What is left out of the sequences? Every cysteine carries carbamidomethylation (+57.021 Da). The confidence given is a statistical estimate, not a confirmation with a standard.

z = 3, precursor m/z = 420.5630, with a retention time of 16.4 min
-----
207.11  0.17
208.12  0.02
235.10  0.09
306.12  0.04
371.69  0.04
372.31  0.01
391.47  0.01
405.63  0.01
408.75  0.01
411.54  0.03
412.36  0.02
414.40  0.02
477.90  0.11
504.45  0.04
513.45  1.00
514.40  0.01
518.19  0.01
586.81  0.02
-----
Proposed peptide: SFALVGGEHSKK
ID confidence: 90%
Runners-up: -
PTMs: none
Calculated mass: 1258.6670 Da
Intensity explained: 89%
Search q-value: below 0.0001
Protein match: Catabolite control protein A (ccpA, P67655)
Position in protein: 179-190
Organism: Staphylococcus aureus
Neutral mass: 1258.667 Da
What each peak is: 207.11 a2, 235.10 b2, 306.12 b3, 371.69 y7^2, 477.90 y9^2, 504.45 y10-H2O^2, 513.45 y10^2

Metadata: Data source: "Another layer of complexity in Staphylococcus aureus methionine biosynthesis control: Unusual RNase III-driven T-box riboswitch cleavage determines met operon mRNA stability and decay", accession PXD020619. The specimen is from Staphylococcus aureus subsp. aureus str. Newman. Proteolysis was carried out with trypsin. Fragmentation: CID. MS2 resolution: low (0.5 m/z tolerance).